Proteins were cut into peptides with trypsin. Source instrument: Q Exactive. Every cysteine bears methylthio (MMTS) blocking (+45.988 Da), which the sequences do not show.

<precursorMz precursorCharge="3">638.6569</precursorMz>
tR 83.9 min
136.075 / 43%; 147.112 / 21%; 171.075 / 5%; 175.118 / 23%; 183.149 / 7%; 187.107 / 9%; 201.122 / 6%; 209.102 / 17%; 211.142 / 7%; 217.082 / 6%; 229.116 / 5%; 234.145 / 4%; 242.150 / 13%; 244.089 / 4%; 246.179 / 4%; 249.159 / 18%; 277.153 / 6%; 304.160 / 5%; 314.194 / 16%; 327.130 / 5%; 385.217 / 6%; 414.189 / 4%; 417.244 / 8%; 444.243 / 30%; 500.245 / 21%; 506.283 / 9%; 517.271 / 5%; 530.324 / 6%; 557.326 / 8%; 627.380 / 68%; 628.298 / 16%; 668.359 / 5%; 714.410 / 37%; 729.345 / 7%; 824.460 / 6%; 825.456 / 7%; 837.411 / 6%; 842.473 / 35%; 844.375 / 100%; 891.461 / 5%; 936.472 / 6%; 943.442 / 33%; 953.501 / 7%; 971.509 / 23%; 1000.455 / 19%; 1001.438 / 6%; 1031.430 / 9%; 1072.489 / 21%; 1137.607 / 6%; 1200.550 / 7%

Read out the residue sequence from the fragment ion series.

Precursor m/z = 638.6569, charge = 3+, neutral mass = 1912.949 Da.

Reading from the C-terminal end, the y series starts at water plus a proton (19.018):
y1 175.118: +156.100 = R
y2 304.160: +129.042 = E
y3 417.244: +113.084 = L/I
y4 530.324: +113.080 = L/I
y5 627.380: +97.056 = P
y6 714.410: +87.030 = S
y7 842.473: +128.063 = Q
y8 971.509: +129.036 = E
Whole peptide (MH+) minus the last y ion: 942.45 = unidentified residues

Stepping through the b ions from the N-terminus, beginning from a proton (1.007):
b ion 385.217: +384.210 = unidentified residues
b ion 500.245: +115.028 = D
b ion 628.298: +128.053 = Q
b ion 729.345: +101.047 = T
b ion 844.375: +115.030 = D
b ion 943.442: +99.067 = V
b ion 1072.489: +129.047 = E
b ion 1200.550: +128.061 = Q

What the steps support is [384.210 Da]DQTDVEQSPLLER; they leave the rest open. Mass does not tell L from I, so L stands for either.

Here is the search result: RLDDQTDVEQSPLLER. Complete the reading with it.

384.210 Da is RLD, whose residues add up to 384.212.
Calculated mass 1912.949 Da; observed 1912.949 Da.

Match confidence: secure
Identified fragments: 175.118 y1, 183.149 int. PL-CO, 201.122 int. LD-CO, 211.142 int. PL, 217.082 int. TD, 229.116 int. LD, 244.089 int. DQ, 304.160 y2, 314.194 y5²⁺, 385.217 b3, 417.244 y3, 500.245 b4, 530.324 y4, 627.380 y5, 628.298 b5, 714.410 y6, 729.345 b6, 824.460 y7-H2O, 842.473 y7, 844.375 b7, 943.442 b8, 953.501 y8-H2O, 971.509 y8, 1072.489 b9, 1200.550 b10